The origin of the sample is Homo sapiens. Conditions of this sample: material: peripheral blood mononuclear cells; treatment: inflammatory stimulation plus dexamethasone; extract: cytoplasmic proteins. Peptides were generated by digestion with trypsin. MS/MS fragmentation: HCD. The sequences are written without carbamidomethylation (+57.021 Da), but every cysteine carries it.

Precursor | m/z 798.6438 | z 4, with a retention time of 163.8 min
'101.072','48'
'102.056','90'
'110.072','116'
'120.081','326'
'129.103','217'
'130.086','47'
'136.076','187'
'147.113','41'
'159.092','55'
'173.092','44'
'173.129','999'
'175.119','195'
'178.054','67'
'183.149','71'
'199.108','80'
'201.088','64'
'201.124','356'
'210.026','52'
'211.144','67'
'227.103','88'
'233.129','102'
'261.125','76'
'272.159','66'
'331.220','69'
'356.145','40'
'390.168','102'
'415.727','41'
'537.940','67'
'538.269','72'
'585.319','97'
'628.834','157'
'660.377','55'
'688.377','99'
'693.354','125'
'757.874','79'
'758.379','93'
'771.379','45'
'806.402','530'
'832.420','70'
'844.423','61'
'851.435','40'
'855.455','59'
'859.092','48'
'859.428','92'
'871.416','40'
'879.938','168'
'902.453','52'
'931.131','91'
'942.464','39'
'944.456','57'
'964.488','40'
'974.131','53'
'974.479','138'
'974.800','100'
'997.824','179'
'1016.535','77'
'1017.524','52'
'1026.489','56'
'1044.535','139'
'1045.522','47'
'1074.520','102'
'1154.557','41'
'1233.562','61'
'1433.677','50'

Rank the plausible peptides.
SLAESELRSAPYEFPEESPIEQLEERR
Confidence: secure, 99%
Other candidates: none found

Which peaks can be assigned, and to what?
175.119 y1, 331.220 y2, 415.727 y6²⁺, 585.319 y9²⁺, 628.834 y10²⁺, 693.354 y11²⁺, 757.874 y12²⁺, 806.402 y13²⁺, 537.940 y13³⁺, 879.938 y14²⁺, 944.456 y15²⁺, 1074.520 y17²⁺, 859.092 y21³⁺, 931.131 y23³⁺, 974.131 y24³⁺, 997.824 y25³⁺, 201.124 b2, 272.159 b3, 1044.535 b10, 1433.677 b13, 942.464 y7-NH3, 871.416 y14-NH3²⁺, 173.129 a2, 1016.535 a10, 173.092 internal AE-CO, 183.149 internal PI-CO, 199.108 internal PE-CO, 201.088 internal AE, 211.144 internal PI, 227.103 internal PE, 233.129 internal PY-CO, 261.125 internal PY, 356.145 internal PEE, 390.168 internal PYE, 101.072 immonium Q, 102.056 immonium E, 120.081 immonium F, 136.076 immonium Y, 538.269 y13³⁺+i, 758.379 y12²⁺+i, 859.428 y21³⁺+i

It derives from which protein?
AMP deaminase 2 (AMPD2, Q01433), residues 80 to 106.

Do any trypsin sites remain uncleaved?
2 altogether: after R8 and R26.

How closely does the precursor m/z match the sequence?
The calculated value is m/z 798.6427, and the resulting error is +1.3 ppm.

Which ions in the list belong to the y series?
y1, y2, y6, y9, y10, y11, y12, y13, y14, y15, y17, y21, y23, y24 and y25.